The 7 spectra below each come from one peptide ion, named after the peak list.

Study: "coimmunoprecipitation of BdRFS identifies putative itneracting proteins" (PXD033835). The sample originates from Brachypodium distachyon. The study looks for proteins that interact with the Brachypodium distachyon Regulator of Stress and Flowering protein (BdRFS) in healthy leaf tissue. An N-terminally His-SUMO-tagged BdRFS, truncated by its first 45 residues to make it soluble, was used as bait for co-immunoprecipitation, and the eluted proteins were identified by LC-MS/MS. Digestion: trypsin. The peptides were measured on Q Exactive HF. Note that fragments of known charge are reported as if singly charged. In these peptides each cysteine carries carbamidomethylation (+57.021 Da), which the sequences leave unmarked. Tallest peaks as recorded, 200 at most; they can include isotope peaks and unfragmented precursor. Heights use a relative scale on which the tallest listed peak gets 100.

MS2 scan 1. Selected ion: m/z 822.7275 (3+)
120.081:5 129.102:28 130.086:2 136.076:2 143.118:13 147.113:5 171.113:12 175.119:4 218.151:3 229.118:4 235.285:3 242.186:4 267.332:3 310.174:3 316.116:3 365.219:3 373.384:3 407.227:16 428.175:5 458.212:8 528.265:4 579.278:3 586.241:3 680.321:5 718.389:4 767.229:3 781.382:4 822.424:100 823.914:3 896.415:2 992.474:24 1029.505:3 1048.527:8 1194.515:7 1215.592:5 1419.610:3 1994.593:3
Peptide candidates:
1) VAEDLLKYDPQSDPNTTGDPYK 0.90
Marked peaks: 129.102 = y1-H2O+, 130.086 = y1-NH3+, 136.076 = Y immonium, 143.118 = a2+, 147.113 = y1+, 171.113 = b2+, 229.118 = int DL, 242.186 = int LK, 310.174 = y2+, 316.116 = int AED, 407.227 = y3+, 428.175 = int DPQS, 528.265 = b5+, 579.278 = y5+, 680.321 = y6+, 781.382 = y7+, 992.474 = y9+, 1029.505 = b9-H2O+, 1194.515 = y11+, 1419.610 = y13+

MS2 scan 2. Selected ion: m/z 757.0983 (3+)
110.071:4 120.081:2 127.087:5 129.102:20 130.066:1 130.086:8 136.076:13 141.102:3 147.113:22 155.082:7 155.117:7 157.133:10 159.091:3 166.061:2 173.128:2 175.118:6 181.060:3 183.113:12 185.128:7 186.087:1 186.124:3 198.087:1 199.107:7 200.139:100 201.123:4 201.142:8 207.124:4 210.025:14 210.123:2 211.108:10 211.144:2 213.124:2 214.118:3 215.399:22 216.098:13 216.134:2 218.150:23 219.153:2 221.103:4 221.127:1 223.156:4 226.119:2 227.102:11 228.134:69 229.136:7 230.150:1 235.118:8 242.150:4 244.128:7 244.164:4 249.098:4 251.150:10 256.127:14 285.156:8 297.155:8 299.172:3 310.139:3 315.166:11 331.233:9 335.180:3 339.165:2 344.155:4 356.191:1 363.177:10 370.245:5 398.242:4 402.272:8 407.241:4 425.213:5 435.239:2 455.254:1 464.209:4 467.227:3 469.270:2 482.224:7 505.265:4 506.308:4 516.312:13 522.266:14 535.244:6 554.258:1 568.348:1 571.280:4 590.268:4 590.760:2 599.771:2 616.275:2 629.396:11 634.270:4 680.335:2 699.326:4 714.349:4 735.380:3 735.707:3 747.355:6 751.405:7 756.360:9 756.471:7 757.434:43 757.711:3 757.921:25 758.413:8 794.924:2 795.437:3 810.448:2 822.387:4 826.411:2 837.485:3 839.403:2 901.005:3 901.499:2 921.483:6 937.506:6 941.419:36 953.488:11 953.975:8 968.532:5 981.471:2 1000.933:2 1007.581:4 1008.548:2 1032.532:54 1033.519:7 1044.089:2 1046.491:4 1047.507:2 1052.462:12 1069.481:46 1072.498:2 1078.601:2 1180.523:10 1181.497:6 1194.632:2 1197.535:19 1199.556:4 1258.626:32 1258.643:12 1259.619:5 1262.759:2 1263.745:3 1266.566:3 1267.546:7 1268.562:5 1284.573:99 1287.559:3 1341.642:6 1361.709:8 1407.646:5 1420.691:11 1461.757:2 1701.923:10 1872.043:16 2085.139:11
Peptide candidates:
1) LAGGVAVIQVGAQTETELKEKK 0.90
Marked peaks: 129.102 = y1-H2O+, 130.086 = y1-NH3+, 147.113 = y1+, 157.133 = a2+, 185.128 = b2+, 242.150 = b3+, 299.172 = b4+, 370.245 = a5+, 398.242 = b5+, 469.270 = b6+, 568.348 = b7+, 794.924 = y14++, 901.005 = y16++, 901.499 = y16++ isotope, 1078.601 = y21++, 1361.709 = y12+, 1701.923 = y15+, 1872.043 = y17+, 2085.139 = y20+

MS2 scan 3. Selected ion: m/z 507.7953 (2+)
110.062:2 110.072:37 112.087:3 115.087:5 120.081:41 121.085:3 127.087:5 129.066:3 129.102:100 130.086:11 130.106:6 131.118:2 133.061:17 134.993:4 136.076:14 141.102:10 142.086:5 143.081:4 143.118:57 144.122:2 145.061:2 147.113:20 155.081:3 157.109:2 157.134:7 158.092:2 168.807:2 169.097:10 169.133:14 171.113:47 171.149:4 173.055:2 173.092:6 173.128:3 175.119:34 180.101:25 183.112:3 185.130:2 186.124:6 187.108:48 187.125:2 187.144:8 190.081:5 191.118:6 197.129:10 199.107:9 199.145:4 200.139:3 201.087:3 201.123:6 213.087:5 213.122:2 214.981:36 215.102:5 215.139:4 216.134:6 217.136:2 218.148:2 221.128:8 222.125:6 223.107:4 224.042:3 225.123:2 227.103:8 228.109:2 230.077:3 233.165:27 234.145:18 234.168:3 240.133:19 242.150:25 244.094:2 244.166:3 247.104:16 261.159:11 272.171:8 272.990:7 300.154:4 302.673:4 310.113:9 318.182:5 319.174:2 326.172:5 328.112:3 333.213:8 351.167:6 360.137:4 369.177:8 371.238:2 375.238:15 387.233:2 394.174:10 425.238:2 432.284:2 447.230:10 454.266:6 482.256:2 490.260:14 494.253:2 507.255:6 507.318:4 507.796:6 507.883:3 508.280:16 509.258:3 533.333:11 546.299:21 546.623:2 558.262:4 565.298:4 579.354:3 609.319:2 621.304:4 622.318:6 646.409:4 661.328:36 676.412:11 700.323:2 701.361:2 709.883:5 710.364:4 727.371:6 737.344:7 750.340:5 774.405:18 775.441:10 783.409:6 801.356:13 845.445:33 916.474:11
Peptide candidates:
1) [Gln->pyro-Glu]-QKEITVVSK 0.90
Marked peaks: 129.102 = y1-H2O+, 130.086 = y1-NH3+, 130.106 = y1-H2O+ isotope, 147.113 = y1+, 216.134 = y2-H2O+, 217.136 = y2-H2O+ isotope, 222.125 = b2-H2O+, 223.107 = b2-NH3+, 234.145 = y2+, 240.133 = b2+, 333.213 = y3+, 351.167 = b3-H2O+, 369.177 = b3+, 432.284 = y4+, 454.266 = a4+, 482.256 = b4+, 507.796 = precursor++, 533.333 = y5+, 565.298 = b5-H2O+, 646.409 = y6+, 775.441 = y7+

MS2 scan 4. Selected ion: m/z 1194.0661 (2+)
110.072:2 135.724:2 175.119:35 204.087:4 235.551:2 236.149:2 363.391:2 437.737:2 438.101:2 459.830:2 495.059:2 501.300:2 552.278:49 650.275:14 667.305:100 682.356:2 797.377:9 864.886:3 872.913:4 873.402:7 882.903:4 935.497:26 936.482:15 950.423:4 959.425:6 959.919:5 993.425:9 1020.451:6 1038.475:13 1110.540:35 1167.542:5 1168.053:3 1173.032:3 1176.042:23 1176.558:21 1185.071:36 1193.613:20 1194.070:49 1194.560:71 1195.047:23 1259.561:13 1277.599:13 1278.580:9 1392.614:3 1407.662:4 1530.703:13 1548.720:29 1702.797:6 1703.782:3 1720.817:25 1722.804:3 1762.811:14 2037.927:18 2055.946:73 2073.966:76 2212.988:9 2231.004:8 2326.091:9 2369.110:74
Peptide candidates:
1) VVDPVDVDRDQRPNDDFTER 0.90
Marked peaks: 175.119 = y1+, 552.278 = y4+, 650.275 = y5-NH3+, 667.305 = y5+, 682.356 = int PVDVDR, 872.913 = y14-H2O++, 873.402 = y14-NH3++, 993.425 = y8+, 1110.540 = b10+, 1185.071 = precursor-H2O++, 1194.070 = precursor++, 1259.561 = y10-H2O+, 1277.599 = y10+, 1392.614 = y11+, 1530.703 = y12-H2O+, 1548.720 = y12+, 1702.797 = b15-H2O+, 1720.817 = b15+, 1762.811 = y14+, 2055.946 = y17-H2O+, 2073.966 = y17+, 2212.988 = b19+

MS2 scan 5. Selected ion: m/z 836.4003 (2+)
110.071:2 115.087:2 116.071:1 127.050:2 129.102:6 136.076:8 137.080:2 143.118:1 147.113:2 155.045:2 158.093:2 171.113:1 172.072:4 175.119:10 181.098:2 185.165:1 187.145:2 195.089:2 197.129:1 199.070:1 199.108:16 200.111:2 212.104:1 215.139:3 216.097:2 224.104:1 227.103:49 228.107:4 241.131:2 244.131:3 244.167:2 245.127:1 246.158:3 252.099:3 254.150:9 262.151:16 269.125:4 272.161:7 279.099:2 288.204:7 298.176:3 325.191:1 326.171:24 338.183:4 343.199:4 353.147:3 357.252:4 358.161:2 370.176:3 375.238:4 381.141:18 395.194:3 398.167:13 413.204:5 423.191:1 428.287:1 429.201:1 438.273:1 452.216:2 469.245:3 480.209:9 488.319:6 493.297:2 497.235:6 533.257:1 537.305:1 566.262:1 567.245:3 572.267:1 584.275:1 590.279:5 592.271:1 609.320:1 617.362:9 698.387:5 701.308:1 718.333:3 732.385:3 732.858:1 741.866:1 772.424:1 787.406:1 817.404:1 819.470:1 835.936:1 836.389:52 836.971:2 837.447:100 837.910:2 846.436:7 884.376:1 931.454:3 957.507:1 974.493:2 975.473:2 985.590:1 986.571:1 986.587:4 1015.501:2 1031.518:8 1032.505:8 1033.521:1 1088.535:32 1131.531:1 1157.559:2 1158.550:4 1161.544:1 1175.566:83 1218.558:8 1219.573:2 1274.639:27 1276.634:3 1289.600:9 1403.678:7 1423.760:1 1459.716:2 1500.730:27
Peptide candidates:
1) GNPEVSGGQNDELISR 0.99
Marked peaks: 155.045 = b2-NH3+, 158.093 = y1-NH3+, 172.072 = b2+, 175.119 = y1+, 199.108 = int PE-CO, 200.111 = int PE-CO isotope, 212.104 = int NP, 227.103 = int PE, 228.107 = int PE isotope, 241.131 = a3+, 244.131 = int VSG, 245.127 = y2-NH3+, 252.099 = b3-NH3+, 262.151 = y2+, 269.125 = b3+, 326.171 = int PEV, 358.161 = int DEL, 375.238 = y3+, 381.141 = b4-NH3+, 398.167 = b4+, 413.204 = int PEVS, 480.209 = b5-NH3+, 488.319 = y4+, 497.235 = b5+, 566.262 = b6-H2O+, 567.245 = b6-NH3+, 617.362 = y5+, 732.385 = y6+, 741.866 = y14-H2O++, 846.436 = y7+, 974.493 = y8+, 1031.518 = y9+, 1088.535 = y10+, 1157.559 = y11-H2O+, 1158.550 = y11-NH3+, 1175.566 = y11+, 1274.639 = y12+, 1403.678 = y13+, 1500.730 = y14+

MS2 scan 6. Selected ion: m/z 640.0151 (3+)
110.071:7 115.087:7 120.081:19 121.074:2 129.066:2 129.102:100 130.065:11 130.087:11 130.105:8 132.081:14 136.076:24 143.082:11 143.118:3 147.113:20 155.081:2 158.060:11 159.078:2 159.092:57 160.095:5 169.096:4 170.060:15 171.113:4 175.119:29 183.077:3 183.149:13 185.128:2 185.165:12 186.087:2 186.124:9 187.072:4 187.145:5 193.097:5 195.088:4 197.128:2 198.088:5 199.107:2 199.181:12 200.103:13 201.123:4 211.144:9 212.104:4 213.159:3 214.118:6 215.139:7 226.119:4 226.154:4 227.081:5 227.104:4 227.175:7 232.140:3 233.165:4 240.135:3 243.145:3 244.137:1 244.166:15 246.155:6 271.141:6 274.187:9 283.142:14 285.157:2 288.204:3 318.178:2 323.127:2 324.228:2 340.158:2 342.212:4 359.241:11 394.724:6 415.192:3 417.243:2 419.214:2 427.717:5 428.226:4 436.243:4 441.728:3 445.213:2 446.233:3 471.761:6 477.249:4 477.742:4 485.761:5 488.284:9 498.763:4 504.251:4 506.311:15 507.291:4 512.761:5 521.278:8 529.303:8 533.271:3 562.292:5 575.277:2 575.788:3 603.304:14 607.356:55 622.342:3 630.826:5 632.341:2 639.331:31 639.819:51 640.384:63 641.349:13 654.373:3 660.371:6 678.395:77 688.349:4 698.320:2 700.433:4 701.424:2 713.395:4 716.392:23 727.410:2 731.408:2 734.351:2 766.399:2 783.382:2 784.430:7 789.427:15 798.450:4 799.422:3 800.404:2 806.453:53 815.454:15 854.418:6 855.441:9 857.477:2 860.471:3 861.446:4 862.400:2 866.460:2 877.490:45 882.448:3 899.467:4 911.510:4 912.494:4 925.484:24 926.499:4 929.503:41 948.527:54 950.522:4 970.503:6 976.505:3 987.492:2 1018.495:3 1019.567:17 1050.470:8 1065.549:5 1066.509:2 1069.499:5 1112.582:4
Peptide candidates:
1) WGGKKENVAAAQATFLAR 0.99
Marked peaks: 115.087 = int AA-CO, 120.081 = F immonium, 143.082 = int AA, 143.118 = int VA-CO, 159.092 = W immonium, 160.095 = W immonium isotope, 171.113 = int VA, 175.119 = y1+, 185.128 = int LA, 186.124 = int GK, 200.103 = int AQ, 214.118 = int NV, 243.145 = int GGK, 246.155 = y2+, 271.141 = int AAQ, 285.157 = int NVA, 342.212 = y3-NH3+, 359.241 = y3+, 394.724 = y7-H2O++, 441.728 = b8-NH3++, 477.249 = b9-NH3++, 485.761 = b9++, 506.311 = y4+, 512.761 = b10-NH3++, 521.278 = b10++, 607.356 = y5+, 678.395 = y6+, 783.382 = b7-NH3+, 789.427 = y7-NH3+, 800.404 = b7+, 806.453 = y7+, 857.477 = y17-H2O++, 860.471 = y8-NH3+, 877.490 = y8+, 882.448 = b8-NH3+, 899.467 = b8+, 948.527 = y9+, 970.503 = b9+, 1019.567 = y10+, 1112.582 = b11+

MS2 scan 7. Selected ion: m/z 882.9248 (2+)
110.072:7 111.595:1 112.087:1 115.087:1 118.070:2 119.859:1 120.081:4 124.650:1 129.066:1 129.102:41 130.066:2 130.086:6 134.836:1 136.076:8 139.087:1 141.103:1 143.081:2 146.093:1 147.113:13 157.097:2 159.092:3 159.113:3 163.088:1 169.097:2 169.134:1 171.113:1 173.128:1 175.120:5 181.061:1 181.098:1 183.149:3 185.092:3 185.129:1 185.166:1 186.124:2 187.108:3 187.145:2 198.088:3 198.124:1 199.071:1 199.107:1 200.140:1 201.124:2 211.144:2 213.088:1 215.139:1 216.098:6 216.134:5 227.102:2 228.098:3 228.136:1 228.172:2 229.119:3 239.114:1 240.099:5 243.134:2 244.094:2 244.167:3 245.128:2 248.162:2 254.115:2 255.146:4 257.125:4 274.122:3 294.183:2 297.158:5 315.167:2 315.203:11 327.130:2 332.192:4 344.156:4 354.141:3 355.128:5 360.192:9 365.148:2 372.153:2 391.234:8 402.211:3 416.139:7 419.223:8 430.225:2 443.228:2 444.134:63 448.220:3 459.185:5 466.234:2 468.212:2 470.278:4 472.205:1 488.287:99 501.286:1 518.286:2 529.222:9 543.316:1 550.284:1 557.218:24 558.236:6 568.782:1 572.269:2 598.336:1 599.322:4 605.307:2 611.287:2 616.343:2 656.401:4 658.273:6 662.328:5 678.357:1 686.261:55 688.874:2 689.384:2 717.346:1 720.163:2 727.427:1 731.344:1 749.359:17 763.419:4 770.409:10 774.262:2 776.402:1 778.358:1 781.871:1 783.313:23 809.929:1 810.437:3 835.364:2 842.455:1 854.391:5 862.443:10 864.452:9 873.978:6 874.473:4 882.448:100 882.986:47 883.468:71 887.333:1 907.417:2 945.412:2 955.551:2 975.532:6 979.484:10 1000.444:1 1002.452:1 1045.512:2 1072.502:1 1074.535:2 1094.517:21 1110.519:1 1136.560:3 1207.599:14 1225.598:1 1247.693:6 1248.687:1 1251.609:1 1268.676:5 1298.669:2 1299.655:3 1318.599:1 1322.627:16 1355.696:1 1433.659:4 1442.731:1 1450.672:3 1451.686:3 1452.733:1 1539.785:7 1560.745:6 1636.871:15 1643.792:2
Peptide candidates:
1) VSQQDLDDTFQPPFK 0.99
Marked peaks: 120.081 = F immonium, 129.102 = y1-H2O+, 130.086 = y1-NH3+, 147.113 = y1+, 159.113 = a2+, 169.097 = b2-H2O+, 187.108 = b2+, 294.183 = y2+, 297.158 = b3-H2O+, 315.167 = b3+, 344.156 = int SQQ, 372.153 = int QQD, 391.234 = y3+, 443.228 = b4+, 459.185 = int SQQD, 470.278 = y4-H2O+, 472.205 = int QDLD, 488.287 = y4+, 599.322 = y5-NH3+, 616.343 = y5+, 717.346 = y12-NH3++, 763.419 = y6+, 864.452 = y7+, 979.484 = y8+, 1002.452 = b9+, 1094.517 = y9+, 1207.599 = y10+, 1322.627 = y11+, 1433.659 = y12-NH3+, 1450.672 = y12+, 1451.686 = y12+ isotope, 1560.745 = y13-H2O+